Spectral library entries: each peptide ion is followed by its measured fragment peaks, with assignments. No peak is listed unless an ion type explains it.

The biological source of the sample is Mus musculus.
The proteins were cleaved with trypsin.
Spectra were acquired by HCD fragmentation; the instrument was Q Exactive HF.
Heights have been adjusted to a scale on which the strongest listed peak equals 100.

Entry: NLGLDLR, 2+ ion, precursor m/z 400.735
[158.092,6] y1-NH3, [175.119,33] y1, [200.139,57] a2, [211.107,5] b2-NH3, [228.135,14] b2,
[271.176,7] y2-NH3, [286.139,5] int GLD, [288.203,100] y2, [403.230,8] y3, [556.311,3] y5-NH3,
[573.336,45] y5, [686.422,5] y6
Confidence: near certain, 98%

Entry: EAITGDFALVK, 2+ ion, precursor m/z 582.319
[120.081,93] immonium F, [129.102,45] y1-H2O, [130.086,31] y1-NH3, [147.113,40] y1, [159.076,11] int TG,
[173.092,85] a2, [183.076,65] b2-H2O, [187.144,32] int IT-CO, [197.128,19] int IT-H2O, [201.087,93] b2,
[215.139,37] int IT, [219.112,12] int FA, [246.181,35] y2, [263.102,9] int DF, [274.103,17] int TGD,
[296.160,15] b3-H2O, [320.123,10] int GDF, [332.196,11] int FAL, [334.141,11] int DFA, [359.265,25] y3,
[391.161,23] int GDFA, [397.209,23] b4-H2O, [430.300,17] y4, [577.370,30] y5, [692.397,22] y6,
[749.419,88] y7, [850.467,100] y8, [963.548,12] y9
Confidence: near certain, 99%

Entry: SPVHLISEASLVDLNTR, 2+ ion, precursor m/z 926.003
[157.097,28] a2, [169.133,10] int PV-CO, [175.119,37] y1, [185.092,21] b2, [197.128,10] int PV,
[199.181,7] int LI-CO, [201.123,11] int IS, [223.155,42] int HL-CO, [227.175,7] int LI, [237.135,16] int VH,
[251.150,83] int HL, [266.150,24] b3-H2O, [276.166,11] y2, [284.160,10] b3, [334.187,13] int PVH,
[350.219,18] int VHL, [364.236,19] int HLI, [390.208,14] y3, [393.224,41] a4, [403.209,14] b4-H2O,
[421.219,99] b4, [447.272,9] int PVHL, [503.294,98] y4, [506.308,52] a5, [516.293,16] b5-H2O,
[534.304,100] b5, [618.321,23] y5, [619.396,10] a6, [647.389,37] b6, [717.390,15] y6,
[734.420,7] b7, [784.426,26] y14^2, [784.928,29] y14^2 isotope, [830.480,15] y7, [917.510,33] y8,
[934.501,9] b9, [988.540,39] y9, [1117.586,23] y10, [1204.617,95] y11, [1299.682,10] y12-H2O,
[1317.701,95] y12, [1430.783,41] y13, [1567.850,14] y14
Confidence: near certain, 99%

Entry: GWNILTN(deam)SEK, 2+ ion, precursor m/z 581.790
[129.103,74] y1-H2O, [130.087,27] y1-NH3, [147.113,41] y1, [159.092,45] immonium W, [216.114,89] a2,
[244.108,100] b2, [258.145,17] y2-H2O, [276.159,11] y2, [358.151,41] b3, [363.187,60] y3,
[478.215,57] y4, [561.252,12] y5-H2O, [579.263,54] y5, [692.347,60] y6, [805.432,17] y7,
[902.449,10] y8-NH3, [919.474,25] y8
Confidence: near certain, 99%